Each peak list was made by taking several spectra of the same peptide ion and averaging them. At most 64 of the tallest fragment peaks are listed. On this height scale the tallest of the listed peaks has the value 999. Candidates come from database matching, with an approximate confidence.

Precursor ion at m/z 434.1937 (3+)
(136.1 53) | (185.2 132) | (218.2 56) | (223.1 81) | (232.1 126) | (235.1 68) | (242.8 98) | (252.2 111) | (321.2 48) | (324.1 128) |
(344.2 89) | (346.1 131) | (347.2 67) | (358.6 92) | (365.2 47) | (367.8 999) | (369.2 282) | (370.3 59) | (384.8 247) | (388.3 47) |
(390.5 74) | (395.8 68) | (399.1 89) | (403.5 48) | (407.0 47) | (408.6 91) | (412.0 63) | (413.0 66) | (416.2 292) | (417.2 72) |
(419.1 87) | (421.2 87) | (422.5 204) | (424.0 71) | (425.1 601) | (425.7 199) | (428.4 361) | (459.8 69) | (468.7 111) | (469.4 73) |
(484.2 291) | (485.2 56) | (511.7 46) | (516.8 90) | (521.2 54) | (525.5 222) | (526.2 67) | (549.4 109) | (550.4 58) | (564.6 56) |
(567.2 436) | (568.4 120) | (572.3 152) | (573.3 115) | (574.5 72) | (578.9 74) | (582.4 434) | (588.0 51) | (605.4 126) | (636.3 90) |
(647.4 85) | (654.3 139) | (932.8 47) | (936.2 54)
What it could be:
1. HNLSDSYDHGR: 99%
Elemental formula: C53H77N19O20 | Calculated mass: 1299.5592 Da | Bond coverage: 9 of 10 | Protein: Uncharacterized protein C663.15c (SPCC663.15c, O74521) | Residues: 86-96 | Order not fixed by the main ion series: G10-R11
Assigned peaks:
  136.1 imm. Y
  185.2 y3++
  232.1 y2
  235.1 b2-NH3
  242.8 y4++
  252.2 b2
  324.1 y5++
  358.6 y6-H2O++
  365.2 b3
  367.8 y6++
  369.2 y3
  370.3 y3 M+1
  416.2 y7-H2O++
  425.1 y7++
  428.4 precursor-H2O+++
  468.7 y8++
  484.2 y4
  485.2 y4 M+1
  525.5 y9++
  526.2 b9-H2O++
  567.2 b5
  582.4 y10++
  636.3 b6-H2O
  647.4 y5
  654.3 b6

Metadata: Organism: Schizosaccharomyces pombe. Fragmentation was done with CID. MS2 resolution: low (0.5 m/z tolerance).